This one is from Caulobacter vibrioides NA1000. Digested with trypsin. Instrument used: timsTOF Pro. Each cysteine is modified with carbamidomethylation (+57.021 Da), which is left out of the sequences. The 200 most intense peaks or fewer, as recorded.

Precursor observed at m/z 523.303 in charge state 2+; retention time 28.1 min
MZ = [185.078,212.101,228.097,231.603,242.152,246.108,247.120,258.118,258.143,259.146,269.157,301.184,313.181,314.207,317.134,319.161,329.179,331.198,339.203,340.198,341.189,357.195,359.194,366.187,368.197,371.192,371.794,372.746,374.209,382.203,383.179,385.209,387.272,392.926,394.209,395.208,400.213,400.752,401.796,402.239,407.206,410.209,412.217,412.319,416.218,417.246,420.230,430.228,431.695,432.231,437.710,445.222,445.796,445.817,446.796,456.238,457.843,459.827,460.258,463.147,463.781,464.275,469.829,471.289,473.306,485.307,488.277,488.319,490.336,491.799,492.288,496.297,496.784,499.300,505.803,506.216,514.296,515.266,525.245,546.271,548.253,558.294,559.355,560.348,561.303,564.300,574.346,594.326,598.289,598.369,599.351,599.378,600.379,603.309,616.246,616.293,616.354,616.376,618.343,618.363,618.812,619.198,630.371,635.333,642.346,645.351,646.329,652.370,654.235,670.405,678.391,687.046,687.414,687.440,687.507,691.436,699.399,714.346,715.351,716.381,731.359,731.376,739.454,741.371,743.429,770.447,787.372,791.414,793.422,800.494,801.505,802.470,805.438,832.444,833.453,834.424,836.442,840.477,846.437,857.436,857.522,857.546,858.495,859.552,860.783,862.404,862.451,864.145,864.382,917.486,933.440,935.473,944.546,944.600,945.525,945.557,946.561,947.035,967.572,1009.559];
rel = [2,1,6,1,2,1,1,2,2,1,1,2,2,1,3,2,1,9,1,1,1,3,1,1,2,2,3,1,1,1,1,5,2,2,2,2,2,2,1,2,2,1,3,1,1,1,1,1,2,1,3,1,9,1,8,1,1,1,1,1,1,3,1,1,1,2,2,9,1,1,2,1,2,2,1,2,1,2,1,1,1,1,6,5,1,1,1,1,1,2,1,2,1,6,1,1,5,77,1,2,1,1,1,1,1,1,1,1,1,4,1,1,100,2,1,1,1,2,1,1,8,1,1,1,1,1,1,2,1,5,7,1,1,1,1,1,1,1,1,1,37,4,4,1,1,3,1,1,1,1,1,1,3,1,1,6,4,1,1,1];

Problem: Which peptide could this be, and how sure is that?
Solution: TSGLAGATVLR
Certainty: firm, 99%

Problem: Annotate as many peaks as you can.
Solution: [(387.272, "y3"), (488.319, "y4"), (559.355, "y5"), (616.376, "y6"), (687.414, "y7"), (800.494, "y8"), (400.752, "y8^2"), (857.522, "y9"), (944.546, "y10"), (246.108, "b3"), (359.194, "b4"), (430.228, "b5"), (558.294, "b7"), (471.289, "y4-NH3"), (598.369, "y6-H2O"), (599.351, "y6-NH3"), (463.781, "y10-H2O^2"), (228.097, "b3-H2O"), (412.217, "b5-H2O"), (331.198, "a4"), (514.296, "parent-H2O^2"), (258.143, "SGL internal"), (314.207, "TVL internal"), (329.179, "SGLA internal")]

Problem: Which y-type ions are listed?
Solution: y3, y4, y5, y6, y7, y8, y9 and y10.

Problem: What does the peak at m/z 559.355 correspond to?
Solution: The identity of the m/z 559.355 peak is y5: the last 5 residues (ATVLR), charge 1+.